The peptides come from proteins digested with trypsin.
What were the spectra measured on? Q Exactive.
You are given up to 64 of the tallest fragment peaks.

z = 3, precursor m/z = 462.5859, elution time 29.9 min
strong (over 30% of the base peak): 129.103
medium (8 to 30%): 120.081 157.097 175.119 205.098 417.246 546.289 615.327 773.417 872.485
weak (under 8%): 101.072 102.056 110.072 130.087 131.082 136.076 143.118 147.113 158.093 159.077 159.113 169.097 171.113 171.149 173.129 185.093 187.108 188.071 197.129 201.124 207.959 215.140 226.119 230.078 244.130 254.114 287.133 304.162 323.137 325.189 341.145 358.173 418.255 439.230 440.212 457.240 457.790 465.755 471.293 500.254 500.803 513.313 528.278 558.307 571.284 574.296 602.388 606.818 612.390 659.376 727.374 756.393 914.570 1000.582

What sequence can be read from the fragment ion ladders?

A precursor at m/z 462.5859 with charge 3+ means a neutral mass of 1384.736 Da.

y series | from C-terminus | start H2O + H+ (19.018):
y1 175.119: +156.101 = R
y2 304.162: +129.043 = E
y3 417.246: +113.084 = L/I
y4 546.289: +129.043 = E
y5 659.376: +113.087 = L/I
y6 773.417: +114.041 = N
y7 872.485: +99.068 = V
y8 1000.582: +128.097 = K
Delta (MH+ - last y): 385.16 = a gap that this step does not resolve

b series, reading in from the N-terminus, initial value a proton (1.007):
b? 157.097: +156.090 = tentatively R, or G + V, order unknown
b? 727.374: +570.277 = a gap that this step does not resolve

Given the precursor mass, the b ion at 157.097 and the y ion at 1000.582 break bonds that are 229.07 apart: tentatively D + N, order unknown

Partial sequence: [156.090 Da][229.07 Da]KVNLELER. Mass does not tell L from I, so L stands for either.

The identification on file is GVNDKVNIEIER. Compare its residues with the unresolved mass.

- GV: calculated 156.090, observed 156.090
- ND: calculated 229.070, observed 229.07
Its calculated mass is 1384.731 Da, and the precursor gives 1384.736.

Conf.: very high
Annotation:
m/z 102.056: imm(E)
m/z 129.103: a2
m/z 157.097: b2
m/z 158.093: y1-NH3
m/z 175.119: y1
m/z 230.078: internal-ND
m/z 244.130: internal-DK
m/z 254.114: b3-NH3
m/z 287.133: y2-NH3
m/z 304.162: y2
m/z 358.173: internal-NDK
m/z 417.246: y3
m/z 457.240: internal-VNDK
m/z 528.278: y4-H2O
m/z 546.289: y4
m/z 558.307: y9²⁺
m/z 606.818: y10-NH3²⁺
m/z 615.327: y10²⁺
m/z 659.376: y5
m/z 727.374: b7
m/z 756.393: y6-NH3
m/z 773.417: y6
m/z 872.485: y7
m/z 1000.582: y8